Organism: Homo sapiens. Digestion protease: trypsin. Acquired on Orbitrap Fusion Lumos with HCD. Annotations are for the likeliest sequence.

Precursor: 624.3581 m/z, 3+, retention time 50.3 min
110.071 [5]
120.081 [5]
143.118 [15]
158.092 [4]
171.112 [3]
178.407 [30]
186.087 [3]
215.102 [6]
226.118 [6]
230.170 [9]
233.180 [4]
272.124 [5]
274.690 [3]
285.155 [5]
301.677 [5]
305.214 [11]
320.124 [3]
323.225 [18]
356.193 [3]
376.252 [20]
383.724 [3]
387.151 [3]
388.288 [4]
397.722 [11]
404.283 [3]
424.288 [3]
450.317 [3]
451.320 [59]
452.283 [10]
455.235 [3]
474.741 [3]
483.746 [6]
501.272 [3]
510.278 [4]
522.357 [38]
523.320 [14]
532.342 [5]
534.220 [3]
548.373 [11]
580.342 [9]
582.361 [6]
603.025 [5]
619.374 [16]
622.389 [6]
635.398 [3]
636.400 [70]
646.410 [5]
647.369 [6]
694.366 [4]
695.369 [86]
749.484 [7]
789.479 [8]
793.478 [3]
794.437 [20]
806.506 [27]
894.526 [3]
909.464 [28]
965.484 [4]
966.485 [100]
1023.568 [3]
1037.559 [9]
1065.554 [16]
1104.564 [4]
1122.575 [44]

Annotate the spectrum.
y1 +K(tmtpro) = 451.320, y2 +A = 522.357, y3 +N = 636.400, y4 +I = 749.484, y5 +G = 806.506, b1 +(tmtpro)-A = 376.252, b2 +F = 523.320, b3 +G = 580.342, b4 +D = 695.369, b5 +V = 794.437, b6 +D = 909.464, b7 +G = 966.485, b8 +V = 1065.554, b9 +G = 1122.575, y3-17 = 619.374, y5-17 = 789.479, b9-18 = 1104.564, a8 = 1037.559, GI-28 internal = 143.118, NA-28 internal = 158.092, GI internal = 171.112, NA internal = 186.087, DV internal = 215.102, GDV internal = 272.124, GIN internal = 285.155, FGD internal = 320.124, GINA internal = 356.193, GDVD internal = 387.151, Imm-F = 120.081, tag ion = 305.214

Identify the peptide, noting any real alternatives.
  (tmtpro)-AFGDVDGVGINAK(tmtpro) | confident

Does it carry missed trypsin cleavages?
Missed sites: 0.